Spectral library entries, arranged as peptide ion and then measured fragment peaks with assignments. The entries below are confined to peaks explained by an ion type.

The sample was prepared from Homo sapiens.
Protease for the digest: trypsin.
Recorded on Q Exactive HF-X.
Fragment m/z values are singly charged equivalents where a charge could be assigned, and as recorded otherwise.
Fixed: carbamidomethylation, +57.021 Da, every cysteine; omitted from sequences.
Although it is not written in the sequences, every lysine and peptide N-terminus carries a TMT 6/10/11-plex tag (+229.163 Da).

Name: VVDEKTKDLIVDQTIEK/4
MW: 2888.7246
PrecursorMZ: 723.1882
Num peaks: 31
101.071 41 imm. Q
230.171 543 intact tag
244.093 24 int(DQ)
301.244 65 a1
329.240 118 b1
376.276 347 y1
428.308 47 b2
487.308 59 y2-H2O
505.319 486 y2
543.335 203 b3
618.404 242 y3
719.451 196 y4
830.484 105 y5-NH3
847.510 120 y5
962.539 122 y6
1061.608 67 y7
1287.766 57 y9
1602.970 999 b8
1716.056 443 b9
1801.145 248 a10
1829.140 424 b10
1900.211 51 a11
1928.209 184 b11
2043.235 899 b12
2143.299 100 a13
2171.290 324 b13
2244.347 46 a14
2254.332 157 b14-H2O
2272.345 66 b14
2347.410 38 y14
2889.730 237 precursor
P(correct): 99%

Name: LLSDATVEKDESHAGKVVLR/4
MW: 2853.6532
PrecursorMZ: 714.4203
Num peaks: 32
110.072 69 imm. H
112.087 14 imm. R-NH3
158.093 15 y1-NH3
175.120 175 y1
230.171 281 intact tag
288.204 34 y2
315.260 50 a1
343.255 84 b1
456.340 41 b2
658.400 84 b4
729.437 24 b5
830.479 41 b6
900.615 16 y6
971.662 55 y7
1108.720 24 y8
1195.751 69 y9
1307.778 14 y10-NH3
1324.795 92 y10
1439.822 24 y11
1530.884 65 b10
1746.957 32 b12
1797.081 45 y12
1926.124 32 y13
2126.242 18 y15
2197.278 106 y16
2312.301 28 y17
2369.336 32 b16
2399.340 54 y18
2468.406 46 b17
2512.423 77 y19
2567.469 48 b18
2854.675 999 precursor
P(correct): 99%

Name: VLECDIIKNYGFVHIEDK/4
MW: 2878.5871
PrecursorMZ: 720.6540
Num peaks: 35
110.072 999 imm. H
120.081 250 imm. F
136.076 178 imm. Y
223.156 168 int(HI-CO)
230.171 795 intact tag
237.135 52 int(VH)
251.151 100 int(HI)
278.114 34 int(NY)
301.244 84 a1
329.240 198 b1
376.277 598 y1
442.324 114 b2
471.350 31 int(IK)
491.304 234 y2
571.367 180 b3
602.337 79 y3-H2O
620.347 718 y3
733.432 519 y4
846.425 411 b5
870.491 415 y5
959.509 153 b6
969.560 43 y6
1072.593 87 b7
1401.866 35 a8
1429.853 211 b8
1543.896 229 b9
1678.964 106 a10
1706.960 201 b10
1746.958 44 b11-NH3
1763.982 648 b11
1883.056 515 a12
1911.051 679 b12
1982.124 123 a13
2010.119 306 b13
2879.606 96 precursor
P(correct): 99%

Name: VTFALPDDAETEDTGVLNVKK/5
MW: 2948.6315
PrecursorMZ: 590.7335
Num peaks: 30
102.055 90 imm. E
120.081 128 imm. F
185.092 92 int(PD-CO)
213.087 170 int(PD)
214.120 62 int(NV)
230.171 542 intact tag
301.244 53 a1
328.114 435 int(PDD)
329.240 141 b1
376.276 351 y1
399.151 154 int(PDDA)
430.287 216 b2
528.195 123 int(PDDAE)
549.362 80 a3
559.345 56 b3-H2O
577.356 521 b3
620.398 130 a4
648.393 999 b4
733.483 51 a5
733.535 253 y2
761.477 413 b5
832.603 160 y3
946.646 629 y4
1059.732 810 y5
1158.799 143 y6
1215.821 339 y7
1316.869 178 y8
1431.897 143 y9
1560.941 65 y10
1661.987 110 y11
P(correct): 99%